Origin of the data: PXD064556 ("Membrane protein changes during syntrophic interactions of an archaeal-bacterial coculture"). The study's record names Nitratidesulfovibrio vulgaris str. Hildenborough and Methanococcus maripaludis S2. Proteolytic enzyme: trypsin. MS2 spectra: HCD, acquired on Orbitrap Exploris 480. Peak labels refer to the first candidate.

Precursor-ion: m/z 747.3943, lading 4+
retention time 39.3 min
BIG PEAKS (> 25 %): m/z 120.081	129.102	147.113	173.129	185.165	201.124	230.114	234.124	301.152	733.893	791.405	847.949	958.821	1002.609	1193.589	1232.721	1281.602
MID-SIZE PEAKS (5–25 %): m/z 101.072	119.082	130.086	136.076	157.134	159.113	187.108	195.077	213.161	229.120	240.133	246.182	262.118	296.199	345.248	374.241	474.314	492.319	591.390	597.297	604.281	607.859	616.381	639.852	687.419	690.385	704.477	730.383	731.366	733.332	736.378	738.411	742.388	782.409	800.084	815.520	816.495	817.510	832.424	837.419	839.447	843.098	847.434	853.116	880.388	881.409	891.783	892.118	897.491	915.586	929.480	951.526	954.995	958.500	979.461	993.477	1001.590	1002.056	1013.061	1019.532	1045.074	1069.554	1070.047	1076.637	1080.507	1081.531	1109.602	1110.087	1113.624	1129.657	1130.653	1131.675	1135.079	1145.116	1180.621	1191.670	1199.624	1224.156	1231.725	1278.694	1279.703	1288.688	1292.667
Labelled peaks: y1 +K at 147.113; y2 +V at 246.182; y3 +V at 345.248; y3++ at 173.129; y4 +F at 492.319; y5 +V at 591.390; y5++ at 296.199; y6 +I at 704.477; y9 +DEK at 1076.637; y10 +D at 1191.670; y11 +S at 1278.694; y11++ at 639.852; y12++ +T at 690.385; y13++ +S at 733.893; y14++ +D at 791.405; y15++ +I at 847.949; y16++ +V at 897.491; y17++ +D at 954.995; y20++ +TGA at 1069.554; y21++ +M at 1135.079; y24+++ +FEK at 891.783; y25+++ +L at 929.480; y26+++ +S at 958.500; b2 +IS at 201.124; b11 at 1193.589; b11++ at 597.297; b12 +V at 1292.667; b23+++ at 832.424; y1-H2O at 129.102; y1-NH3 at 130.086; y14-H2O++ at 782.409; y15-NH3++ at 839.447; int. TGA at 230.114; immonium F at 120.081; y24+++ 13C at 892.118; y20++ 13C at 1070.047; y11 13C at 1279.703
Putative IDs: {"ISLFEKMTGADVIDSTSDDEKIVFVVK": "very high, 99%"}
Modified residues: none; Elemental formula: C133H216N30O45S; Theoretical neutral mass: 2985.5257 Da; Bonds covered: 20 of 26; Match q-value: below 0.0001; Observed mass: 2985.548 Da; Residues the ladder does not order: F4-K6, T8-A10, D19-K21